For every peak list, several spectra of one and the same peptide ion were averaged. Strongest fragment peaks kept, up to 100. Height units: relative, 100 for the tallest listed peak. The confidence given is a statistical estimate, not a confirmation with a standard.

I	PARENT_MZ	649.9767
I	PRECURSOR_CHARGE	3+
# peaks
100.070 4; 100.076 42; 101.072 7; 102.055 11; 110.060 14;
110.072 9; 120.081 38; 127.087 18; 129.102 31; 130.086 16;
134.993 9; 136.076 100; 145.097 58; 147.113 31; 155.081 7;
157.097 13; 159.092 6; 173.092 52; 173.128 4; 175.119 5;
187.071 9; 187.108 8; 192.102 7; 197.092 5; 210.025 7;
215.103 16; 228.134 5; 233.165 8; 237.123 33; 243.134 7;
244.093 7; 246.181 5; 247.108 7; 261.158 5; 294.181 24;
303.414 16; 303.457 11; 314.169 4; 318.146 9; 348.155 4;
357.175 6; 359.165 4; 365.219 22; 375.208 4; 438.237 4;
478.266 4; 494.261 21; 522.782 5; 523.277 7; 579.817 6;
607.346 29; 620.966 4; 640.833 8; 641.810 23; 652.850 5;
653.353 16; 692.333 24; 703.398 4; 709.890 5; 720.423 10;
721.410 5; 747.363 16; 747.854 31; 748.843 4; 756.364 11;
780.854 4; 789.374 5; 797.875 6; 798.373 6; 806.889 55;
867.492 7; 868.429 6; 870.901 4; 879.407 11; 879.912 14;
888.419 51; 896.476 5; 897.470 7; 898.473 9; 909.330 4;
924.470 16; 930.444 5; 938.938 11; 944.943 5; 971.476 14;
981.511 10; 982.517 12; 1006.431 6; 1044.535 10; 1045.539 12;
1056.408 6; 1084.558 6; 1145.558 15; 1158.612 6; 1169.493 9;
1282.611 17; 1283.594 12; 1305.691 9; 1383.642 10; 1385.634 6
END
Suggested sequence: ATYTQTHM[+31.9898]DFIIEAFK, secure
Formula: C88H130N20O28S; Calculated mass: 1946.9084 Da; Matched intensity: 62%; Protein: Tryptophanase (tnaA, P0A853); Residues: 425-440; Taxon: Escherichia coli; Stretches of unproven order: none
Peak assignments: 101.072 -> imm Q | 102.055 -> imm E | 110.072 -> imm H | 120.081 -> imm F | 129.102 -> y1-H2O | 130.086 -> y1-NH3 | 136.076 -> imm Y | 145.097 -> a2 | 147.113 -> y1 | 155.081 -> b2-H2O | 173.092 -> b2 | 233.165 -> int FI-CO | 243.134 -> int IE | 261.158 -> int FI | 294.181 -> y2 | 314.169 -> int IEA | 318.146 -> b3-H2O | 348.155 -> int EAF | 365.219 -> y3 | 494.261 -> y4 | 607.346 -> y5 | 641.810 -> y10^2 | 692.333 -> y11^2 | 703.398 -> y6-NH3 | 720.423 -> y6 | 747.363 -> y12-H2O^2 | 747.854 -> y12-NH3^2 | 756.364 -> y12^2 | 797.875 -> y13-H2O^2 | 798.373 -> y13-NH3^2 | 806.889 -> y13^2 | 867.492 -> y7 | 879.407 -> y14-H2O^2 | 879.912 -> y14-NH3^2 | 888.419 -> y14^2 | 938.938 -> y15^2 | 982.517 -> y8 | 1145.558 -> y9 | 1282.611 -> y10 | 1283.594 -> y10 iso1

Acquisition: The specimen is from Escherichia coli. MS2 fragmentation method: HCD.